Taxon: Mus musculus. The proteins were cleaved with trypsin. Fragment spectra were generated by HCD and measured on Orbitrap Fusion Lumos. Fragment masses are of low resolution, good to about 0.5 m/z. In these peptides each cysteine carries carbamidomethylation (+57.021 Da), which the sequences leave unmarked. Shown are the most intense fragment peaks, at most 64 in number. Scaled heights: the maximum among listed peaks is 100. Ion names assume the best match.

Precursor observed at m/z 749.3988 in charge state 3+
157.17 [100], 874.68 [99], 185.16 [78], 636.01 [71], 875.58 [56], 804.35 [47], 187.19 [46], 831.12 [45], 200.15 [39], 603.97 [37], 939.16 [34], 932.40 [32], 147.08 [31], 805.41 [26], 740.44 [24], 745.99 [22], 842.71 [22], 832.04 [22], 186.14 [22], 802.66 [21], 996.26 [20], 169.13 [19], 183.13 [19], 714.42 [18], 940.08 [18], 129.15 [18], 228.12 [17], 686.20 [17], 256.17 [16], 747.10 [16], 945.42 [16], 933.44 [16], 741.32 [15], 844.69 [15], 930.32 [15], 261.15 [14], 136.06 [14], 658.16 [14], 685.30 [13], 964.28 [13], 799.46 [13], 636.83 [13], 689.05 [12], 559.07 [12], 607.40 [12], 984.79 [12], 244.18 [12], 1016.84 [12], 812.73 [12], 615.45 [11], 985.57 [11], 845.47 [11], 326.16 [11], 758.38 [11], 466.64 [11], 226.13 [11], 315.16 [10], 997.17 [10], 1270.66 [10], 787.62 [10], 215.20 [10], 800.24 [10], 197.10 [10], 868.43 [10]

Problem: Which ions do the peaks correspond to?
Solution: 157.17 (a2); 874.68 (y16(2+)); 185.16 (b2); 804.35 (y7); 831.12 (y15(2+)); 939.16 (y17(2+)); 932.40 (y8); 147.08 (y1); 805.41 (y7 M+1); 745.99 (y13(2+)); 802.66 (y14(2+)); 996.26 (y18(2+)); 228.12 (a3); 256.17 (b3); 933.44 (y8 M+1); 261.15 (y2); 658.16 (b13(2+)); 689.05 (y12(2+)); 559.07 (y10(2+)); 615.45 (y11(2+))

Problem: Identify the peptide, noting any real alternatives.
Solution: ALANESGLNFLAIKGPELM(+15.99)NK
Probability: 99%

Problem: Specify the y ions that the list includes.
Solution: y1, y2, y7, y8, y10, y11, y12, y13, y14, y15, y16, y17 and y18.

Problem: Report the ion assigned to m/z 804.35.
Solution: The ion at m/z 804.35 is y7, corresponding to the last 7 residues (GPELMNK), charge 1+.

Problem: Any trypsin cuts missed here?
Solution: 1 missed, following K14.